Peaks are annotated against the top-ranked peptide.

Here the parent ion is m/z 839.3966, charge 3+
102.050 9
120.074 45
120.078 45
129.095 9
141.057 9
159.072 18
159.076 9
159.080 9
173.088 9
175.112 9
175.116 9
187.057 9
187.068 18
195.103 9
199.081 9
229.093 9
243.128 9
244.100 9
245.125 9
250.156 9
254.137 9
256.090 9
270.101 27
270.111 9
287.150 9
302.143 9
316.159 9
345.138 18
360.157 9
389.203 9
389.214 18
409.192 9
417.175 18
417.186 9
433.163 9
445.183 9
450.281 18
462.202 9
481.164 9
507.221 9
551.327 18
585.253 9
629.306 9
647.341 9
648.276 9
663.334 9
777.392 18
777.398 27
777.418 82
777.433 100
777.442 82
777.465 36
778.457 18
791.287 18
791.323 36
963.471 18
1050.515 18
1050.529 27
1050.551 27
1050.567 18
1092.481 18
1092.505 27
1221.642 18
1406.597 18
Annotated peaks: 175.116 (y1+), 450.281 (y3+), 551.327 (y4+), 777.418 (y6+), 389.214 (y6++), 963.471 (y8+), 1050.515 (y9+), 187.068 (b2+), 663.334 (y5-NH3+), 159.076 (a2+), 120.078 (imm(F))
Suggested sequence: GEFPGDYGWDTAGLSADPETFKR
Reliability: strong
Other possibilities: none
Mods: none
Formula: C113H158N28O38
Calculated monoisotopic mass: 2515.1292 Da
Mass error: +15.4 ppm
Bond coverage: 7 of 22
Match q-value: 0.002
Cleavage: one end was not made by the enzyme
Order not shown by the fragments: G1-E2, F3-L14, A16-D17, P18-E19, F21-K22

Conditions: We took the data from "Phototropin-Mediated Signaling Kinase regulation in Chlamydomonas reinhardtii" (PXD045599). The specimen is from Chlamydomonas reinhardtii. Enzyme: trypsin. MS/MS acquired on TripleTOF 5600.